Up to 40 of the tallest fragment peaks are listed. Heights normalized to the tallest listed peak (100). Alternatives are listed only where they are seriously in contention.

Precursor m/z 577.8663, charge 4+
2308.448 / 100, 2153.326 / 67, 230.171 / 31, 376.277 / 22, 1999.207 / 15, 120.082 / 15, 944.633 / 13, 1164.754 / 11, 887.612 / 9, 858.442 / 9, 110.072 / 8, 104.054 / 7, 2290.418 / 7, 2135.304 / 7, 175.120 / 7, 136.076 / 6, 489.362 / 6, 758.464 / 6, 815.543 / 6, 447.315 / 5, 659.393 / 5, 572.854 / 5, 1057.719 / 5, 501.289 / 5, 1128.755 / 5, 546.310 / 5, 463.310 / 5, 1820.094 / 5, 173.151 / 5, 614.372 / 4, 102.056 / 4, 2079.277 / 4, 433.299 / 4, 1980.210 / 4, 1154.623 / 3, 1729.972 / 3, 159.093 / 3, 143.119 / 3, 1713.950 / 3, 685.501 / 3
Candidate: [+229.1629]-VK[+229.1629]ELTDGK[+229.1629]FNIK[+229.1629], 0.90
PTMs: a TMT 6/10/11-plex tag on the N-terminus, a TMT 6/10/11-plex tag on K2, a TMT 6/10/11-plex tag on K8 and a TMT 6/10/11-plex tag on K12 | Chemical formula: C95[13C]16H186N20[15N]4O27 | Theoretical neutral mass: 2307.4337 Da | Mass error: +1.0 ppm | Intensity explained: 47% | Source protein: ABC transporter substrate-binding protein (H16_A3688, Q0K5H6) | Organism: Cupriavidus necator | Measured neutral mass: 2307.436 Da
Annotated peaks:
- 2308.448: precursor
- 230.171: cleaved tag
- 376.277: y1
- 120.082: imm(F)
- 1164.754: y6
- 489.362: y2
- 815.543: b3
- 572.854: b6²⁺
- 1820.094: b10
- 102.056: imm(E)
- 1980.210: y11

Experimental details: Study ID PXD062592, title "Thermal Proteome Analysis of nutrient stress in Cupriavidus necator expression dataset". Taxon: Cupriavidus necator H16. Recorded for this sample: strain: H16; material: cells. The sample was digested using trypsin. MS instrument: Q Exactive. The peak lists were processed by MaxQuant, which moves fragments of known charge to their 1+ m/z.